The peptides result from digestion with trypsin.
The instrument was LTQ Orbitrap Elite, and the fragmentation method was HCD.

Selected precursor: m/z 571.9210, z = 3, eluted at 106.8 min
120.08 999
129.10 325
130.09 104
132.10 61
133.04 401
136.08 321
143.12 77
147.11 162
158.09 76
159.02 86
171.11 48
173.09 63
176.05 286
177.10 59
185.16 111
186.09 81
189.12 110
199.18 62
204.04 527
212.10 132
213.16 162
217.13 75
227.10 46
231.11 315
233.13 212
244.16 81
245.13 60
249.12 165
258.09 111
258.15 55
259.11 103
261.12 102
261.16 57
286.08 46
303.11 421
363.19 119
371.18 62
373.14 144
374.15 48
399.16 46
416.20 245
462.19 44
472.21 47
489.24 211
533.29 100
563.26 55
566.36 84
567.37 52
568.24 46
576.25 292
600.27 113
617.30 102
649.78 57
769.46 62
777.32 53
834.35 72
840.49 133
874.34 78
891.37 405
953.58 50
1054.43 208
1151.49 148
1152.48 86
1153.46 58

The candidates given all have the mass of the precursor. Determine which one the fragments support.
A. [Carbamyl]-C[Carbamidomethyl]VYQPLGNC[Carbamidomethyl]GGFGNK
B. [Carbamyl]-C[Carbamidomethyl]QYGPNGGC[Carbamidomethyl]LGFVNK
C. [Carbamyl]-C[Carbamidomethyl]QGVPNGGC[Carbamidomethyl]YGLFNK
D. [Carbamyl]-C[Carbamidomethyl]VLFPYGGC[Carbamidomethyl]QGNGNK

Pick D, [Carbamyl]-C[Carbamidomethyl]VLFPYGGC[Carbamidomethyl]QGNGNK. Matched b and y ion counts: 5 for A, 3 for B, 3 for C and 15 for D.

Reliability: 90%
Assigned peaks: 120.08 imm(F), 129.10 y1-H2O, 130.09 y1-NH3, 133.04 imm(C(cam)), 136.08 imm(Y), 147.11 y1, 158.09 QG-CO internal, 176.05 a1, 185.16 VL-CO internal, 186.09 QG internal, 204.04 b1, 213.16 VL internal, 217.13 FP-CO internal, 233.13 PY-CO internal, 245.13 FP internal, 261.12 PY internal, 261.16 y2, 303.11 b2, 416.20 b3, 472.21 y5-NH3, 489.24 y5, 563.26 b4, 576.25 y11++, 600.27 y6-NH3, 617.30 y6, 649.78 y12++, 777.32 y7, 834.35 y8, 874.34 y9-NH3, 891.37 y9, 1054.43 y10, 1151.49 y11